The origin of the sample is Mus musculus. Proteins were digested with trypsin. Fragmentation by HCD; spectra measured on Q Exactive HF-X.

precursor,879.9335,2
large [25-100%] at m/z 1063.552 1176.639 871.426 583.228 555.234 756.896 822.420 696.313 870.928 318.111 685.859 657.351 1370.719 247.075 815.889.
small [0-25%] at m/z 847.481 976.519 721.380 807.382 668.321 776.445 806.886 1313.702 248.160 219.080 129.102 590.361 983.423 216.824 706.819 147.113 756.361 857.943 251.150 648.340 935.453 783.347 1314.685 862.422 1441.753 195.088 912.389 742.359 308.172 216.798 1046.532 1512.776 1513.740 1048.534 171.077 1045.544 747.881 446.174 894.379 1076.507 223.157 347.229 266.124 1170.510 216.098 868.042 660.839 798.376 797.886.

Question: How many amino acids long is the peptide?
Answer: 16 residues in total.

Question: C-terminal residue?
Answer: Lysine (K)

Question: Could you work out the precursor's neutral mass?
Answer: Taking the proton mass 1.00728 off the m/z and then multiplying by 2 gives 1757.852 Da.

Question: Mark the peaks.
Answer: {"147.11": "y1", "248.16": "y2", "347.23": "y3", "590.36": "y5", "776.45": "y6", "847.48": "y7", "976.52": "y8", "1063.55": "y9", "1176.64": "y10", "1313.70": "y11", "657.35": "y11^2+", "1370.72": "y12", "685.86": "y12^2+", "1441.75": "y13", "721.38": "y13^2+", "1512.78": "y14", "756.90": "y14^2+", "822.42": "y15^2+", "247.08": "b2", "318.11": "b3", "446.17": "b5", "583.23": "b6", "696.31": "b7", "783.35": "b8", "912.39": "b9", "983.42": "b10", "706.82": "b13^2+", "756.36": "b14^2+", "806.89": "b15^2+", "129.10": "y1-H2O", "1045.54": "y9-H2O", "1046.53": "y9-NH3", "648.34": "y11-H2O^2+", "894.38": "b9-H2O", "219.08": "a2", "555.23": "a6", "668.32": "a7", "870.93": "prec-H2O^2+", "871.43": "prec-NH3^2+", "195.09": "int(GH)", "223.16": "int(HL-CO)", "251.15": "int(HL)", "266.12": "int(AGH)", "308.17": "int(GHL)", "807.38": "b15^2+ isotope"}

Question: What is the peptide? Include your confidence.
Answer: DMAAGHLSEAWSRVTK (99%)

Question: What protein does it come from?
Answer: E3 ubiquitin-protein ligase MYCBP2 (Mycbp2, Q7TPH6), residues 4252 to 4267.

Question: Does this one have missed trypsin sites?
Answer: The enzyme failed to cut after R13, giving a count of 1.

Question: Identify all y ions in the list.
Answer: y1, y2, y3, y5, y6, y7, y8, y9, y10, y11, y12, y13, y14 and y15.